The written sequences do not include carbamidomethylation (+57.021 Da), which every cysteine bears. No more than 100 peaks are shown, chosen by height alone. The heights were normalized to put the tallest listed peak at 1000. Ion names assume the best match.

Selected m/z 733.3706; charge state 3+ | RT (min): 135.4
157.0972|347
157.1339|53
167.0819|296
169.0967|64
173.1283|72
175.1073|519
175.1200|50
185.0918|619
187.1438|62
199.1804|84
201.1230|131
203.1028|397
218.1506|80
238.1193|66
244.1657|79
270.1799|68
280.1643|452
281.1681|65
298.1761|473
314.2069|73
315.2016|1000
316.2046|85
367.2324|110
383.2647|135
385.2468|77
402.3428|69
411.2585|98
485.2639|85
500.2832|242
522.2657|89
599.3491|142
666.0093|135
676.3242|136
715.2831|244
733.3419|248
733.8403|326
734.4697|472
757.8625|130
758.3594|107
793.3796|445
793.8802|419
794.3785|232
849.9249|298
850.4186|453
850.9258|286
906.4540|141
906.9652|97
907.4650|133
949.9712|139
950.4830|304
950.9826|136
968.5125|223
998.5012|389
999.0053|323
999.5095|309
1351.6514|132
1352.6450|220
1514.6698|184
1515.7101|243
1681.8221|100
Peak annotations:
y_2 +AK	218.1506
y_3 +P	315.2016
y_5 +GQ	500.2832
y_6 +V	599.3491
y_13	1351.6514
y_13++	676.3242
y_14++ +Y	757.8625
y_15++ +A	793.3796
y_16++ +I	849.9249
y_17++ +I	906.4540
y_18++ +S	949.9712
y_19++ +P	998.5012
y_19+++	666.0093
b_2 +TT	203.1028
y_2-NH3	201.1230
y_3-NH3	298.1761
b_2-H2O	185.0918
b_16-NH3	1681.8221
a_2	175.1073
VG internal	157.0972
PA internal	169.0967
LVG internal	270.1799
SII internal	314.2069
SIIA internal	385.2468
PSII internal	411.2585
y_3 iso1	316.2046
y_14++ iso1	758.3594
y_15++ iso1	793.8802
y_15++ iso2	794.3785
y_19++ iso1	999.0053
y_19++ iso2	999.5095
Rank 1: TTPSIIAYTNDGETLVGQPAK and a sodium ion in place of a proton (+21.982 Da), position not fixed by the fragments, 90%
From protein: Chaperone protein DnaK (dnaK, Q9HV43)
Residues: 35-55
Protein's organism: Pseudomonas aeruginosa
Neutral mass: 2197.090 Da

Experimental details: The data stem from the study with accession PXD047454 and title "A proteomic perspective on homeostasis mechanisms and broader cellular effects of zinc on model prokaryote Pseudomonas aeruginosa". Source organism: Pseudomonas aeruginosa PAO1. Experimental condition: material: cells; medium: M9 minimal medium; time: 16 h (mid-log phase). The enzyme used for digestion was trypsin. Mass spectrometer used: Q Exactive.